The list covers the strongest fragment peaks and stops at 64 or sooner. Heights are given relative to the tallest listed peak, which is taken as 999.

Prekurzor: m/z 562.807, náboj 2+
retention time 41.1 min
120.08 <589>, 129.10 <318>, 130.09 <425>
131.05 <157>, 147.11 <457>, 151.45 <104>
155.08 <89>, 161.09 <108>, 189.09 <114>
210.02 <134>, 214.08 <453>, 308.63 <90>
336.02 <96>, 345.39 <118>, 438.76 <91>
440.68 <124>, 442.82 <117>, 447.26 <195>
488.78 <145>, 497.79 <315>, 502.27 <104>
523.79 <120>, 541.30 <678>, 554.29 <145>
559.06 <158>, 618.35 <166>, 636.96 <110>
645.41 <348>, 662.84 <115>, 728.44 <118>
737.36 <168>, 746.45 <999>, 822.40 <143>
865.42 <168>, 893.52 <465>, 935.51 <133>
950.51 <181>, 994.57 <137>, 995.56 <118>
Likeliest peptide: [+43.0058]-STFTTRQIK
How sure: 90%
Monoisotopic mass: 1123.5986 Da; Explained intensity: 64%; Backbone bonds with an ion: 7 of 8; Precursor neutral mass: 1123.599 Da; Order not shown by the fragments: T5-R6
Explained peaks:
120.08 → imm(F)
129.10 → y1-H2O
130.09 → y1-NH3
131.05 → b1
147.11 → y1
214.08 → b2-H2O
447.26 → y7 2+
488.78 → y8-H2O 2+
497.79 → y8 2+
554.29 → prec-NH3 2+
645.41 → y5
728.44 → y6-H2O
737.36 → b6
746.45 → y6
865.42 → b7
893.52 → y7
994.57 → y8

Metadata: Digestion protease: trypsin. Fragment spectra were generated by HCD and measured on Orbitrap Exploris 480.